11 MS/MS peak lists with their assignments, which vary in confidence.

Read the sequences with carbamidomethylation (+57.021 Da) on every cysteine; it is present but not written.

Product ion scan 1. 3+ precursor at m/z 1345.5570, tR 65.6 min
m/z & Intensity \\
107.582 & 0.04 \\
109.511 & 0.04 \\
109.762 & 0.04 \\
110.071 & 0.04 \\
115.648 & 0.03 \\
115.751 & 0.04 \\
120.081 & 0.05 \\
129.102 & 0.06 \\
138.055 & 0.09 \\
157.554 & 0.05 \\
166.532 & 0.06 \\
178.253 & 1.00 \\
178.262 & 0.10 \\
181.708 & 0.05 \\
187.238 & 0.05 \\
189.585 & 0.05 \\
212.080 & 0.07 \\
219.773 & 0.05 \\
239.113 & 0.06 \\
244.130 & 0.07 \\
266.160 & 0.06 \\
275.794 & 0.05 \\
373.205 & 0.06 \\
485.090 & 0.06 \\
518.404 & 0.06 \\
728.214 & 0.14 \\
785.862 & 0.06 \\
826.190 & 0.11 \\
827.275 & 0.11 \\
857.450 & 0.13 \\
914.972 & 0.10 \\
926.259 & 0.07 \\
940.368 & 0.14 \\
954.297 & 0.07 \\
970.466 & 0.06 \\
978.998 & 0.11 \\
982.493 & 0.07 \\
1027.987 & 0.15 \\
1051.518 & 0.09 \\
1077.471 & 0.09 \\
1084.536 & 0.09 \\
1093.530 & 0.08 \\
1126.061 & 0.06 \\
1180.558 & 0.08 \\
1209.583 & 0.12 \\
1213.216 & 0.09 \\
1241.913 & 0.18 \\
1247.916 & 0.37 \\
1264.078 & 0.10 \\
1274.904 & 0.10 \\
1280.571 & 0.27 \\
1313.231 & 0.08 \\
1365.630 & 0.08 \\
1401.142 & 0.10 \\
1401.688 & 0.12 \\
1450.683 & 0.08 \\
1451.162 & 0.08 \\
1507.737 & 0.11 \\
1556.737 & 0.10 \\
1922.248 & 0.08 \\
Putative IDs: none found

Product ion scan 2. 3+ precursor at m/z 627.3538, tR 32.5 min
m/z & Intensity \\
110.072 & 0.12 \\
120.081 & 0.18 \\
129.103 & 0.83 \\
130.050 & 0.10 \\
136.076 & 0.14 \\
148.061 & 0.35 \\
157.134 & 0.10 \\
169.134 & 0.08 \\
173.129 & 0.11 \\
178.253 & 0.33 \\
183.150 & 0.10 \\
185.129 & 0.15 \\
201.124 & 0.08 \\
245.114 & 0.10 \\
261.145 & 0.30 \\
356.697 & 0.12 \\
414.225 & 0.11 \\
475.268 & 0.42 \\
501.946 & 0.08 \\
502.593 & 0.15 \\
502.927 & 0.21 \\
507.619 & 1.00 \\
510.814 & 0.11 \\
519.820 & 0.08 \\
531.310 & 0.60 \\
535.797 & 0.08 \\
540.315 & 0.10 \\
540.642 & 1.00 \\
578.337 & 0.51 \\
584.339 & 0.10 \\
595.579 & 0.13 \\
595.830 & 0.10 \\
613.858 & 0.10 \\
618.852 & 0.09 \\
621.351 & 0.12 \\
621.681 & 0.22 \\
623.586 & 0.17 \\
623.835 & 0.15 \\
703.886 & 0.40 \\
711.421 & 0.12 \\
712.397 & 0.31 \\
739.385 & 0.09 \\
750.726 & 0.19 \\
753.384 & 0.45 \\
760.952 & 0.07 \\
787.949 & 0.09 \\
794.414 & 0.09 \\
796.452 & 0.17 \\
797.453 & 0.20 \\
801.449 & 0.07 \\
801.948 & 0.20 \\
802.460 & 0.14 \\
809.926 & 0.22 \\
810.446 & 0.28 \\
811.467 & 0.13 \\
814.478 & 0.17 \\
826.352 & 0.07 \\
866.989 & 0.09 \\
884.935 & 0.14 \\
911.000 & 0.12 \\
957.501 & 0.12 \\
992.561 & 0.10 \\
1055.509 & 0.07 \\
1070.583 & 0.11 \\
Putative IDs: no peptide assigned

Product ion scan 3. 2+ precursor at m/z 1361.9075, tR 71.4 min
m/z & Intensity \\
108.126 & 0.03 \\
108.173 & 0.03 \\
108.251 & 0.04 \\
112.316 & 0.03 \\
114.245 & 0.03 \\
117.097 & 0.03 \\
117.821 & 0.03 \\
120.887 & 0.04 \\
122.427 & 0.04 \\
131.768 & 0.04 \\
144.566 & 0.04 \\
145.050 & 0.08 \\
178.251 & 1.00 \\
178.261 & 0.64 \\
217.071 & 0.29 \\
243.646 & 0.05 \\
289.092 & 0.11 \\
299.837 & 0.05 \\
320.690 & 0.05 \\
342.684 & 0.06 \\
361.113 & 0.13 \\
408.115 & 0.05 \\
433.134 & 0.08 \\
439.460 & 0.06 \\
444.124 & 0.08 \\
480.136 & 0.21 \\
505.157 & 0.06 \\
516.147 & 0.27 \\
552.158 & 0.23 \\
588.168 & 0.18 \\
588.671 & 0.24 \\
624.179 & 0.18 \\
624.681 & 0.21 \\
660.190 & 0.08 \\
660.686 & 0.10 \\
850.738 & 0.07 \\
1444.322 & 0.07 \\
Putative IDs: unidentified

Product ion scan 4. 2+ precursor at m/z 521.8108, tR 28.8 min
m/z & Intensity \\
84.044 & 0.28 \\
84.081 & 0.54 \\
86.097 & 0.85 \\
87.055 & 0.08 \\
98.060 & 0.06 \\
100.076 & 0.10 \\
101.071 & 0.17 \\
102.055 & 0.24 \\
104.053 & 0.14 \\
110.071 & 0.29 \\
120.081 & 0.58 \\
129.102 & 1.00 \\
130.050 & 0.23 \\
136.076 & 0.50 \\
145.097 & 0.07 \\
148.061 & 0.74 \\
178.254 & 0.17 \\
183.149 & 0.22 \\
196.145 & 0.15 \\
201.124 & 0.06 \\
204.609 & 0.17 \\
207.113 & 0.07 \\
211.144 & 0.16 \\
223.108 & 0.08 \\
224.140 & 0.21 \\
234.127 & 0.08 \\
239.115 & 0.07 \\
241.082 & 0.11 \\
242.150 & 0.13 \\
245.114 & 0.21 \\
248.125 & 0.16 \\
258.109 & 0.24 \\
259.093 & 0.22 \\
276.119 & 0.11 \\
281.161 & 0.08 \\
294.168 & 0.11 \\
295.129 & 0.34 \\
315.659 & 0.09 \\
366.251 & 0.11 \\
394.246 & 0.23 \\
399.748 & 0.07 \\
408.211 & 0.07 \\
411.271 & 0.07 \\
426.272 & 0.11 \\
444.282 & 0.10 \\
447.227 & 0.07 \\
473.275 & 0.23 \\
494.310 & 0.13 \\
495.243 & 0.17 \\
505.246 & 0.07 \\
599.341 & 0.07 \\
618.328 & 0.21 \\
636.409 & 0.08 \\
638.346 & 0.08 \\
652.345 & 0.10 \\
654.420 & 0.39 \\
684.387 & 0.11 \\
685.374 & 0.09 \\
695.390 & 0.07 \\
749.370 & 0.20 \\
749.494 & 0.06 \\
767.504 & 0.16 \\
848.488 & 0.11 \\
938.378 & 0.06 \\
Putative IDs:
1) KTLTPIIQE: 95%
Molecular formula: C47H83N11O15
Calculated monoisotopic mass: 1041.6070 Da
Mass error: +0.0 ppm
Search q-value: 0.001
Protein: Programmed cell death protein 4 (PDCD4, Q53EL6)
Species: Homo sapiens
Peak identities:
| m/z | ion |
|---|---|
| 84.04 | immonium E-H2O |
| 84.08 | immonium K-NH3 |
| 86.10 | immonium L/I |
| 101.07 | immonium Q |
| 102.06 | immonium E |
| 130.05 | y1-H2O |
| 148.06 | y1 |
| 258.11 | y2-H2O |
| 259.09 | y2-NH3 |
| 276.12 | y2 |
| 426.27 | b4-H2O |
| 444.28 | b4 |
| 599.34 | y5 |
| 636.41 | b6-H2O |
| 654.42 | b6 |
| 749.49 | b7-H2O |
| 767.50 | b7 |

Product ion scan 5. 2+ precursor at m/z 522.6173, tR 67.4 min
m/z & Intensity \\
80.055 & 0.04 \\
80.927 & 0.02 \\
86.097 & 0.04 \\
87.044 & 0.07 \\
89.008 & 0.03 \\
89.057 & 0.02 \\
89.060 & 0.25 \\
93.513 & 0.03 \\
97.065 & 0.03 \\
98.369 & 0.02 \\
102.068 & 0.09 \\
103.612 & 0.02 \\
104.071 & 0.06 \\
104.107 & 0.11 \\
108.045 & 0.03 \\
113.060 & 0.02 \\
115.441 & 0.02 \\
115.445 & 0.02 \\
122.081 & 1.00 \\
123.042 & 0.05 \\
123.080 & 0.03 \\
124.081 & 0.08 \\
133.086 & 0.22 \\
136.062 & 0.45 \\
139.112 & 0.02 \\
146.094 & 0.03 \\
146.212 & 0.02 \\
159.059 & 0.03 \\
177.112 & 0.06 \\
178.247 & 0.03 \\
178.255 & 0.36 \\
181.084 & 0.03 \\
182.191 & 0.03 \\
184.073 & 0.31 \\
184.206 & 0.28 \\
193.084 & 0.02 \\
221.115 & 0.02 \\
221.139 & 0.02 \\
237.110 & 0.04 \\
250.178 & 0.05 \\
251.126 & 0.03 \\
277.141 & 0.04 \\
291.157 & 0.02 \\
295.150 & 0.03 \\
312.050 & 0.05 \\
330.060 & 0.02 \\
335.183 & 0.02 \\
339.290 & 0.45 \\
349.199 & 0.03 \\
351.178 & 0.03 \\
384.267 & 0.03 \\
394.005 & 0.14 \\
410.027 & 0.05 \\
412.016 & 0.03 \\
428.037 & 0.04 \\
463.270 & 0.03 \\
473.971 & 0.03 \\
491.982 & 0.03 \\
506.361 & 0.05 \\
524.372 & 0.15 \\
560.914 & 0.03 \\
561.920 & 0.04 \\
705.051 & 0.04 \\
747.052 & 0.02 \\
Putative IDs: no peptide assigned

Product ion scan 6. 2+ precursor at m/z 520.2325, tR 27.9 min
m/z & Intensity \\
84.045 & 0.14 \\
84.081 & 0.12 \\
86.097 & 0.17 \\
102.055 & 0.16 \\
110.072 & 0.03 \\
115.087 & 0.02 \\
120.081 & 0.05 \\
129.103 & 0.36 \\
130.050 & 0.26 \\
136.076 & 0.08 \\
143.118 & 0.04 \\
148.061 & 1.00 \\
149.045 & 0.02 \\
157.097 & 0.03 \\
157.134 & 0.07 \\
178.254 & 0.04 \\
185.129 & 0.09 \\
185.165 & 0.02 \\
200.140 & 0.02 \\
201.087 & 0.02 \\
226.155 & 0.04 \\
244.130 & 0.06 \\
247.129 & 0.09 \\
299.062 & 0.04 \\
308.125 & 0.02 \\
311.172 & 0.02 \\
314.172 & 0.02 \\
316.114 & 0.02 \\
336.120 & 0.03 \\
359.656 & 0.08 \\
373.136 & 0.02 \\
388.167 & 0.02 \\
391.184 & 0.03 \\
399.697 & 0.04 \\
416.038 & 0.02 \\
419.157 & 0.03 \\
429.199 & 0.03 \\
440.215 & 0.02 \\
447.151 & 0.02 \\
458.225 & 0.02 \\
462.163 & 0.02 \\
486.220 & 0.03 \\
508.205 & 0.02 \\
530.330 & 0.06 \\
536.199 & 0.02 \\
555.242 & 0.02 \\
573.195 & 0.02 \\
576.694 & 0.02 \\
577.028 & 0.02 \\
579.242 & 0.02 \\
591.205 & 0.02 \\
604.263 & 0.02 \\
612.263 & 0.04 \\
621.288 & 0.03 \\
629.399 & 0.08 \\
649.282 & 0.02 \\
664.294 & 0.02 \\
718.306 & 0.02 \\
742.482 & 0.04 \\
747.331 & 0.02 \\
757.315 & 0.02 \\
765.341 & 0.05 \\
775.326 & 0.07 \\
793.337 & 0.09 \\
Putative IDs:
1) LAEDGYSGVE: 95%
Molecular formula: C44H66N10O19
Calculated monoisotopic mass: 1038.4506 Da
Mass error: -0.1 ppm
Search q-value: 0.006
Protein: Small ribosomal subunit protein uS3 (RPS3, P23396)
Species: Homo sapiens
Peak identities:
| m/z | ion |
|---|---|
| 84.05 | immonium E-H2O |
| 86.10 | immonium L/I |
| 102.06 | immonium E |
| 129.10 | internal GV-CO |
| 130.05 | y1-H2O |
| 136.08 | immonium Y |
| 148.06 | y1 |
| 157.10 | internal GV |
| 157.13 | a2 |
| 185.13 | b2 |
| 201.09 | internal AE |
| 244.13 | internal SGV |
| 247.13 | y2 |
| 308.13 | internal GYS |
| 314.17 | b3 |
| 316.11 | internal AED |
| 336.12 | internal DGY |
| 373.14 | internal AEDG |
| 391.18 | y4 |
| 429.20 | b4 |
| 458.23 | a5 |
| 486.22 | b5 |
| 621.29 | a6 |
| 649.28 | b6 |
| 718.31 | b7-H2O |
| 765.34 | a8 |
| 775.33 | b8-H2O |
| 793.34 | b8 |

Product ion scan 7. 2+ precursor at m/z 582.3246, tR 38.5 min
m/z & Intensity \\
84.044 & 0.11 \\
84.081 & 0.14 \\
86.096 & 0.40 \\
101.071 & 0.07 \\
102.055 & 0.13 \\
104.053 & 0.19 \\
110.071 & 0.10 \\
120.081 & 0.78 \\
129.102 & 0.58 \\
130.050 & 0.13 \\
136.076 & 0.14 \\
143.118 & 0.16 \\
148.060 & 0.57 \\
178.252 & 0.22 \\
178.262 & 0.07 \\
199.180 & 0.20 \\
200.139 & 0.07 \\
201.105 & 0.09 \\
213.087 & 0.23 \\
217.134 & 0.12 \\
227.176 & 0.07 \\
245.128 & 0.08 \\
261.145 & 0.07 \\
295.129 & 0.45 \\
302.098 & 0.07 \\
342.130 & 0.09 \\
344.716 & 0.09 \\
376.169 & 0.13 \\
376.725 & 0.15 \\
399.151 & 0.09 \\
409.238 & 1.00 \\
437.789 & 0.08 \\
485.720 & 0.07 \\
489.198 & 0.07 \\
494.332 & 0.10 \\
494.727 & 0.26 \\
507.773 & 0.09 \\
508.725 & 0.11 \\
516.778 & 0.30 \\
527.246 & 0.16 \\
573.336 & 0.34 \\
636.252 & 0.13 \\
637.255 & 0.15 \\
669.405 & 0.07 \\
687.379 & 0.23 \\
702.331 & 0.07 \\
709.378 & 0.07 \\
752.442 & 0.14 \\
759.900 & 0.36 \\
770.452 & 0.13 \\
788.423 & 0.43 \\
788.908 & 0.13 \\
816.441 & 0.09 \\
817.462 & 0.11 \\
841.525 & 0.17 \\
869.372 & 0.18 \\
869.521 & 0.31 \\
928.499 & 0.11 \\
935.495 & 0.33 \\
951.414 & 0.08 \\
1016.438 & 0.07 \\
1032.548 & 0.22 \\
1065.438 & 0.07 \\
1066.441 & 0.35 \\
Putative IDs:
1) RATVLQTVFE: 80%
Peak identities:
| m/z | ion |
|---|---|
| 84.04 | immonium E-H2O |
| 86.10 | immonium L/I |
| 101.07 | immonium Q |
| 102.06 | immonium E |
| 120.08 | immonium F |
| 130.05 | y1-H2O |
| 148.06 | y1 |
| 295.13 | y2 |
| 376.73 | b7-H2O++ |
| 669.41 | b6 |
| 752.44 | b7-H2O |
| 770.45 | b7 |
| 841.53 | a8 |
| 869.52 | b8 |

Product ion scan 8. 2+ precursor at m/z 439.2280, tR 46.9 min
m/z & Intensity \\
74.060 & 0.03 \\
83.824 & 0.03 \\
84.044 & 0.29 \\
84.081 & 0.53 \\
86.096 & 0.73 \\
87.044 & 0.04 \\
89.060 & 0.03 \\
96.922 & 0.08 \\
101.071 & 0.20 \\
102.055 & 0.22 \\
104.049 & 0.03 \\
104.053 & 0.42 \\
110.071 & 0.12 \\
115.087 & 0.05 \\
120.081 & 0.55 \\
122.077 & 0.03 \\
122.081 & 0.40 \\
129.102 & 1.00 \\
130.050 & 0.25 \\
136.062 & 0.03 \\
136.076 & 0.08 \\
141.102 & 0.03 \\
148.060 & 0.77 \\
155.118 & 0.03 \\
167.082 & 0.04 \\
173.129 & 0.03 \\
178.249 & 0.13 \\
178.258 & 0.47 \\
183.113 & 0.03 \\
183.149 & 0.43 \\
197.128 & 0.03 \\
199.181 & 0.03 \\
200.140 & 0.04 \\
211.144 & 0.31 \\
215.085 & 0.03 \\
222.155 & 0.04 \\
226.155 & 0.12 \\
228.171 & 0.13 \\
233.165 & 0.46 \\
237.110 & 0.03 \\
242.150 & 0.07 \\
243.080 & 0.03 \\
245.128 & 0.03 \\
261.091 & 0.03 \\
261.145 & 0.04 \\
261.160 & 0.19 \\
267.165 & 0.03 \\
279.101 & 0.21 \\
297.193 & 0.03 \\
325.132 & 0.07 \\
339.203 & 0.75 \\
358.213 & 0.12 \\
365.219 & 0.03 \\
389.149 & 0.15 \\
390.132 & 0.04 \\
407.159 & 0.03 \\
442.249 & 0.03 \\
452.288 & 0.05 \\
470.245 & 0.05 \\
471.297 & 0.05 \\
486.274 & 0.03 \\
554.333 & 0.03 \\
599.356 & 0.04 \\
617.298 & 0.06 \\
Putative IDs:
1) LFPIQME: 75%
Peak identities:
| m/z | ion |
|---|---|
| 84.04 | immonium E-H2O |
| 86.10 | immonium L/I |
| 101.07 | immonium Q |
| 102.06 | immonium E |
| 104.05 | immonium M |
| 120.08 | immonium F |
| 130.05 | y1-H2O |
| 148.06 | y1 |
| 233.17 | a2 |
| 261.09 | y2-H2O |
| 261.16 | b2 |
| 279.10 | y2 |
| 339.20 | internal PIQ |
| 358.21 | b3 |
| 389.15 | y3-H2O |
| 390.13 | y3-NH3 |
| 407.16 | y3 |
| 470.25 | internal PIQM |
| 471.30 | b4 |
| 486.27 | internal FPIQ |
| 599.36 | b5 |
| 617.30 | y5 |

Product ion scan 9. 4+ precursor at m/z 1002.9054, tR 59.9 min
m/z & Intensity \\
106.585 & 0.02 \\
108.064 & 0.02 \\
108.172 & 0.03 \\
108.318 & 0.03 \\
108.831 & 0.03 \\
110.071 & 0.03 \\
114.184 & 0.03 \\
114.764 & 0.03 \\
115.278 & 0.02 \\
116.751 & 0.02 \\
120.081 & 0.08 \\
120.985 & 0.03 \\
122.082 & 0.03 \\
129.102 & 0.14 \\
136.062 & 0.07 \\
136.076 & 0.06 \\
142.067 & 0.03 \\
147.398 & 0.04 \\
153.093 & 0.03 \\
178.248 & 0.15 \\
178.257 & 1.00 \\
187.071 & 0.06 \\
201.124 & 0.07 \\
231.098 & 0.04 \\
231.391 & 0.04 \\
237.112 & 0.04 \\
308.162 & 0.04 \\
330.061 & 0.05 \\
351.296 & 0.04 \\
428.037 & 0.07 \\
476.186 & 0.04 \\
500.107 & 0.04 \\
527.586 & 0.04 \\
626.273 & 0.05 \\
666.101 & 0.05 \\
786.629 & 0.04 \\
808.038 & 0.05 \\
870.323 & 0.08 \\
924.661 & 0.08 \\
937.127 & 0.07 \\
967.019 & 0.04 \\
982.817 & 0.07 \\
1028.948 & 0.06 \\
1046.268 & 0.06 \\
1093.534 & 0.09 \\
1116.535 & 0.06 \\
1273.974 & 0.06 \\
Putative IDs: unidentified

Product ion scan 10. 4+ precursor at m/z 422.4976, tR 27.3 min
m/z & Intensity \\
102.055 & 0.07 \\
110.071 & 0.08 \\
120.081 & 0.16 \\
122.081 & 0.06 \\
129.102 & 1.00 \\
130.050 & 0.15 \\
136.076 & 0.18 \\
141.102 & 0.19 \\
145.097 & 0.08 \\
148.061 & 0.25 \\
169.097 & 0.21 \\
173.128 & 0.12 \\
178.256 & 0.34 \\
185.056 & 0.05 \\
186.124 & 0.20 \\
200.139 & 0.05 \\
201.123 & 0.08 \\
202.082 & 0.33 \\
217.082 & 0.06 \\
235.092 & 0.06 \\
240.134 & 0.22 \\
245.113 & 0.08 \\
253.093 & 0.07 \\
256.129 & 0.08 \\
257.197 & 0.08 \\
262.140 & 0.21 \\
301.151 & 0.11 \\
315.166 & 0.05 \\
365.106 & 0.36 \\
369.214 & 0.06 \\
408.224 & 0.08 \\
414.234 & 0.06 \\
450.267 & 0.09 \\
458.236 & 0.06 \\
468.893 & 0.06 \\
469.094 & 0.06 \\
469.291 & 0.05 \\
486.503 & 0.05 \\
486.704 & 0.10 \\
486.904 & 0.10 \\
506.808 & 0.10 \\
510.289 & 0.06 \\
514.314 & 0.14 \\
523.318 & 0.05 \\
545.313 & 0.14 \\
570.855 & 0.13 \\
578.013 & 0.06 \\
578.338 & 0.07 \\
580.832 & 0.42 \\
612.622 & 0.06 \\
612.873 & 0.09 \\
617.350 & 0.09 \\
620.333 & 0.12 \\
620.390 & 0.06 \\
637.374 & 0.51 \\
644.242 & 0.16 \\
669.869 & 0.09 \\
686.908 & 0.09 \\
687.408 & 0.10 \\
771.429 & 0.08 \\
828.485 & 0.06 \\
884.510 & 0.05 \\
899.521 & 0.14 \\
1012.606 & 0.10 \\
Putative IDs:
1) LSNVLAAMRKAAAKKD: 90%
Molecular formula: C72H131N23O21S
Calculated monoisotopic mass: 1685.9611 Da
Mass error: +0.1 ppm
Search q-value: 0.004
Protein: Large ribosomal subunit protein eL36 (RPL36, Q9Y3U8)
Species: Homo sapiens
Peak identities:
| m/z | ion |
|---|---|
| 173.13 | a2 |
| 201.12 | b2 |
| 245.11 | y2-NH3 |
| 262.14 | y2 |
| 301.15 | internal SNV |
| 315.17 | b3 |
| 414.23 | b4 |
| 510.29 | b5-NH3 |
| 545.31 | y10++ |
| 578.34 | b11++ |
| 580.83 | y11++ |
| 637.37 | y12++ |
| 686.91 | y13++ |
| 687.41 | y13++ iso1 |

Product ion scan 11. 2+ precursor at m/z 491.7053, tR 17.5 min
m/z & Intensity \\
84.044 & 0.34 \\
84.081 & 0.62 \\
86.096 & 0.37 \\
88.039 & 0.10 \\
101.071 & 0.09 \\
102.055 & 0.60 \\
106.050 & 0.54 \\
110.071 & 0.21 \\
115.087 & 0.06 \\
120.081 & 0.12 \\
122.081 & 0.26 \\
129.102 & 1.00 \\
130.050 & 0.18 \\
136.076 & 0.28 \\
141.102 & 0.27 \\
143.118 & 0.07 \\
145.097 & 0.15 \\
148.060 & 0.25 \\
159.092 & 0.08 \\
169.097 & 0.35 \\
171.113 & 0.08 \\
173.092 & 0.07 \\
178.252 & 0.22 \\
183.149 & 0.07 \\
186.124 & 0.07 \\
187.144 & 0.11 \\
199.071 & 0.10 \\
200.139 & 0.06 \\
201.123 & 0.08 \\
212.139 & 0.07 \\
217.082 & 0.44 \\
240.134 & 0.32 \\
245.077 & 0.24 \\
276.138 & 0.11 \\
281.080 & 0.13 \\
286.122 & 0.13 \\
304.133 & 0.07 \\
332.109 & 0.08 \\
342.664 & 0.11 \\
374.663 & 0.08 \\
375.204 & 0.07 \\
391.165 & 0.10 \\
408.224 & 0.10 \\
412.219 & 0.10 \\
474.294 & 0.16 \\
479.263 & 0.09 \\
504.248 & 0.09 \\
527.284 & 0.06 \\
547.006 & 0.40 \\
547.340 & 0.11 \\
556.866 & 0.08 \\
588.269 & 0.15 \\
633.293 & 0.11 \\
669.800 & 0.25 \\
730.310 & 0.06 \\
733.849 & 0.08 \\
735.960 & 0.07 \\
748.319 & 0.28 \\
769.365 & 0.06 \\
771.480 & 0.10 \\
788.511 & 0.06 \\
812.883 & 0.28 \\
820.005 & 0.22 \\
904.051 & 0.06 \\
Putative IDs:
1) M[Oxidation]KDLEDES: 95%
Molecular formula: C38H63N9O19S
Calculated monoisotopic mass: 981.3961 Da
Mass error: -0.0 ppm
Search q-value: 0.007
Protein: Uncharacterized protein C11orf98 (C11orf98, E9PRG8)
Species: Homo sapiens
Peak identities:
| m/z | ion |
|---|---|
| 84.04 | immonium E-H2O |
| 84.08 | immonium K-NH3 |
| 86.10 | immonium L/I |
| 88.04 | y1-H2O |
| 102.06 | immonium E |
| 106.05 | y1 |
| 212.14 | b2-CH4SO |
| 217.08 | y2-H2O |
| 276.14 | b2 |
| 332.11 | y3-H2O |
| 374.66 | b6++ |
| 391.17 | b3 |
| 504.25 | b4 |
| 633.29 | b5 |
| 730.31 | b6-H2O |
| 748.32 | b6 |

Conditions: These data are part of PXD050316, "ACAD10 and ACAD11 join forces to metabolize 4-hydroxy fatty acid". Sampled organism(s): Homo sapiens. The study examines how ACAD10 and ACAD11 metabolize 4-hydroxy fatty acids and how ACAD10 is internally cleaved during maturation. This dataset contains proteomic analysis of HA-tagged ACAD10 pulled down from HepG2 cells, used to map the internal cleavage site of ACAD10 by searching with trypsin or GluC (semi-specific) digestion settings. Sample conditions: material: cell lysate affinity pull-down; extract: anti-HA pull-down. The digesting enzyme was Glu-C. Spectra were recorded on Orbitrap Fusion Lumos using HCD fragmentation.